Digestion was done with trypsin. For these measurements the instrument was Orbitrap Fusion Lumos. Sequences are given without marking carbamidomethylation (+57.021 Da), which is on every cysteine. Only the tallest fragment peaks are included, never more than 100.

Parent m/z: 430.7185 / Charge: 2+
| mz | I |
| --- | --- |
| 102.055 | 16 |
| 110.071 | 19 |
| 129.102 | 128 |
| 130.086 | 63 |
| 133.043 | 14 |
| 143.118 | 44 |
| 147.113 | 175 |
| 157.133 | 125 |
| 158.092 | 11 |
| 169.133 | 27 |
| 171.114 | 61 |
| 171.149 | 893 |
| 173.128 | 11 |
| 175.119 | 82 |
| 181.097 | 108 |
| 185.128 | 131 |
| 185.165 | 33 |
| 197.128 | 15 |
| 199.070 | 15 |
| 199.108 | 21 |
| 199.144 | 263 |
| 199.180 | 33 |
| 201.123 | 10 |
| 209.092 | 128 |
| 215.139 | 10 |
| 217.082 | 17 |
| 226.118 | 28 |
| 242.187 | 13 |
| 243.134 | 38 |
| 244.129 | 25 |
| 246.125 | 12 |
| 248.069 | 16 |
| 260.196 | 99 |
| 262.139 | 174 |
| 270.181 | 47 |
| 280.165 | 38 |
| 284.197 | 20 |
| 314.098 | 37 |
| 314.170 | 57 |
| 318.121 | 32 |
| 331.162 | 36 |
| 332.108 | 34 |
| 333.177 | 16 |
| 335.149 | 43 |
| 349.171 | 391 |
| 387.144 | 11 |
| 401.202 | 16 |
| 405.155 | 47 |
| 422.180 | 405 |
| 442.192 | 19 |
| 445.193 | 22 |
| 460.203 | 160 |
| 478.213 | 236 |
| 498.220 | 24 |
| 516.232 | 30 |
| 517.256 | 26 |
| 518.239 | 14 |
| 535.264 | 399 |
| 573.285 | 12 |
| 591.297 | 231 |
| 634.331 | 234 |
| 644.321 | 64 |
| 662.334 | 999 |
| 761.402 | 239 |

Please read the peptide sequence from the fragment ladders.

The precursor appears at m/z 430.7185 with charge 2+; its neutral mass is 859.422 Da.

y series, read from the C-terminus, starting from water plus a proton (19.018):
y1 175.119: +156.101 = R
y2 335.149: +160.030 = C(+57.02)
y3 422.180: +87.031 = S
y4 535.264: +113.084 = L/I
y5 634.331: +99.067 = V
How far from the last y ion to MH+? 226.10 = perhaps E + P (order unknown)

Reading, N- to C-terminus: <226.10>VLSCR (unresolved stretches are given as masses). L stands for leucine or isoleucine, which have the same mass.

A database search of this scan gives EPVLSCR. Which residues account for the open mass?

226.10: EP, 226.095 by calculation
Total: 859.422 Da calculated, 859.422 Da from the precursor.

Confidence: 0.98
Fragment matches:
y1	175.119
y2	335.149
y3	422.180
y4	535.264
y5	634.331
y1-NH3	158.092
y2-NH3	318.121
y3-NH3	405.155
y4-H2O	517.256
y4-NH3	518.239
b2-H2O	209.092
a1	102.055
a2	199.108
Imm-C(cam)	133.043